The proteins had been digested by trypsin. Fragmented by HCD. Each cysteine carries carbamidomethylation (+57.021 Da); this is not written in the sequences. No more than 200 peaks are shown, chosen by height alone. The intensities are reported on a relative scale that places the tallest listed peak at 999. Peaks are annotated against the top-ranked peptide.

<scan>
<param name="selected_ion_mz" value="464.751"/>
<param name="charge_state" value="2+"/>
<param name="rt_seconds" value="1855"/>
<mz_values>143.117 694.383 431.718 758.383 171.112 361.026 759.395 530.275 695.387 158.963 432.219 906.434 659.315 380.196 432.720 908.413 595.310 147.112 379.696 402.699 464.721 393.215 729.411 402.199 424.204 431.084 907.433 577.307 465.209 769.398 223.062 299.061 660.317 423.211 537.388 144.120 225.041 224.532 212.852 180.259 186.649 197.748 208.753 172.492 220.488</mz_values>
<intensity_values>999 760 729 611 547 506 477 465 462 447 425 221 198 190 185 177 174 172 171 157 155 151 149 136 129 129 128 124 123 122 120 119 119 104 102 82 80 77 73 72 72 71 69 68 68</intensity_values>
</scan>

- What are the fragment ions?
  a2 143.117 | a2 isotope 144.120 | y1 147.112 | b2 171.112 | y6^2+ 379.696 | y3 393.215 | y4 530.275 | y5 659.315 | y5 isotope 660.317 | y6-CH4SO 694.383 | y6-CH4SO isotope 695.387 | y6 758.383

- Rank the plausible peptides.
  AVVEHM(+15.99)VK
Assignment confidence: very strong

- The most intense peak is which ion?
  It is a2 at m/z 143.117: the first 2 residues (AV), charge 1+, minus CO.

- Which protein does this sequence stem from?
  NAD(P)-dependent oxidoreductase (B9G79_12230, A0A1Z3N9X1, Bdellovibrio bacteriovorus), residues 124 to 131.